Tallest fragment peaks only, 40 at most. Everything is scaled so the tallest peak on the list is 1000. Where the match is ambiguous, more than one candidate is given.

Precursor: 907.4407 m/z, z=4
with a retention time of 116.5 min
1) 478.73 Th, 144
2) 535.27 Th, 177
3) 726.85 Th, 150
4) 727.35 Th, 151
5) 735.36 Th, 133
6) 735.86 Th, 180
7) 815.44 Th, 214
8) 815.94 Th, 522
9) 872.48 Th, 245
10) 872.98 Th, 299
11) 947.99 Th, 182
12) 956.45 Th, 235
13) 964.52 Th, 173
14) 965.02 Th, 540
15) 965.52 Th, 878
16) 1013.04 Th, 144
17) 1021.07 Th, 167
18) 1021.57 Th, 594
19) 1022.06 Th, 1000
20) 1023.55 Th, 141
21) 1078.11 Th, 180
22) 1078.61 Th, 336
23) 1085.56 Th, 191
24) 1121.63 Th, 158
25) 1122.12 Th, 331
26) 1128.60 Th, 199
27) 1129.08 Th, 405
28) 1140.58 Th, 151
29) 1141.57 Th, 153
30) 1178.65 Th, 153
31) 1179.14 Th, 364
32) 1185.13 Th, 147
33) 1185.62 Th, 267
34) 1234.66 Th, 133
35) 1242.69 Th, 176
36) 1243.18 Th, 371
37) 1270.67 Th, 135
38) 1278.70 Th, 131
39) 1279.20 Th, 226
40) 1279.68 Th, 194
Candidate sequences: not identified
Precursor neutral mass: 3625.734 Da

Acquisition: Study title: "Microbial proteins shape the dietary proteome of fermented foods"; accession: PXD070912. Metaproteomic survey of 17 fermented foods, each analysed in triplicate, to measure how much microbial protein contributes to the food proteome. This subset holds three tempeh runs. Conditions of this sample: material: tempeh; extract: SDS lysate, S-Trap tryptic peptides. Cleaved with trypsin. Mass spectrometer: Orbitrap Exploris 480. Fragmentation method: HCD.